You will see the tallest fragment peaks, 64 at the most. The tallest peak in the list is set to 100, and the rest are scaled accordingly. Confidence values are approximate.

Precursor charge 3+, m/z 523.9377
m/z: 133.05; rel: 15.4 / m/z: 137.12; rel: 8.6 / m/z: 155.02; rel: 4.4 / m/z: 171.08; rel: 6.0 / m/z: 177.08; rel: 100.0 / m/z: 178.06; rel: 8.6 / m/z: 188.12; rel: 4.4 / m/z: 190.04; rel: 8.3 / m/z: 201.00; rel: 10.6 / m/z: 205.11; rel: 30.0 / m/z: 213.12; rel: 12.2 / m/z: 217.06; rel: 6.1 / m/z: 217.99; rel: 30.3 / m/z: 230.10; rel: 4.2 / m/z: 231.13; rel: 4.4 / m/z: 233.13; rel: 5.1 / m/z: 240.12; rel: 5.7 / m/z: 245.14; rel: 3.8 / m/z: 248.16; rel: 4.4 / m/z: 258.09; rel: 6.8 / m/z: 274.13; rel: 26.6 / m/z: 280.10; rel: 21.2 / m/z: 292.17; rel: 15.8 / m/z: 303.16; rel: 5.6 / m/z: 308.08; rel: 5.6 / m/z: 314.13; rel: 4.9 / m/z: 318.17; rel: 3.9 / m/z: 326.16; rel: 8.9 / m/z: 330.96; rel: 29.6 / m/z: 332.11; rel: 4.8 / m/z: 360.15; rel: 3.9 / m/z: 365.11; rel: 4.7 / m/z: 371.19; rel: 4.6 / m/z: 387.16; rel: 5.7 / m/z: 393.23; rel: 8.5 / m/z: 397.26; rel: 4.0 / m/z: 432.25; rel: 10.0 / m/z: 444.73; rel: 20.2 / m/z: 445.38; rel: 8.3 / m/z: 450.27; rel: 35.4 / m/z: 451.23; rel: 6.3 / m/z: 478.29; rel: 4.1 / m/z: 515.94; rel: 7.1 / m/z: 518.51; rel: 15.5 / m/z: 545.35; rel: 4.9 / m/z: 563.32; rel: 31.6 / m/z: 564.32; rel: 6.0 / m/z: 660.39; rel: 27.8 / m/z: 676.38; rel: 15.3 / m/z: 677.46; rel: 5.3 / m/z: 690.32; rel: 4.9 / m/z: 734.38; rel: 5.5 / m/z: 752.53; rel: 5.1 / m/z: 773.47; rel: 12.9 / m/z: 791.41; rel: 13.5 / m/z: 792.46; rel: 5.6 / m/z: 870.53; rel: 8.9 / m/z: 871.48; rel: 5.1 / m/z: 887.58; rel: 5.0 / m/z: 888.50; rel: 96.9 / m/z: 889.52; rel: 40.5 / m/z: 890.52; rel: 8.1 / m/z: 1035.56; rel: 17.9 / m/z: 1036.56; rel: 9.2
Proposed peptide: GFLGC[Carbamidomethyl]FPDIIGTHK[Label:13C(6)15N(2)], probability 99%
Molecular formula: C66[13C]6H108N16[15N]2O19S | Cleavages seen: 11 of 13 | Organism: Homo sapiens | Measured neutral mass: 1568.791 Da | Stretches of unproven order: G1-F2, G4-C5
Peaks accounted for:
a2	177.08
y8	888.50
y8 iso1	889.52
y4	450.27
y5	563.32
b2	205.11
y2-18	274.13
y8^2	444.73
y9	1035.56
y2	292.17
y9^2	518.51
y6	676.38
y7	791.41
y7-18	773.47
y4-18	432.25
y9 iso1	1036.56
y8-18	870.53
y1-18	137.12
y3	393.23
y4 iso1	451.23
y5 iso1	564.32
y7 iso1	792.46
y6 iso1	677.46
y5-18	545.35
y1	155.02
b3	318.17

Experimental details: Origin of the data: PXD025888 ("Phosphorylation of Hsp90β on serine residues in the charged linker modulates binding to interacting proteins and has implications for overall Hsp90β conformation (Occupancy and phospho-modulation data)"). Organism: Homo sapiens. Instrument = Orbitrap Fusion. Low-resolution MS/MS; allow 0.5 m/z on fragment masses.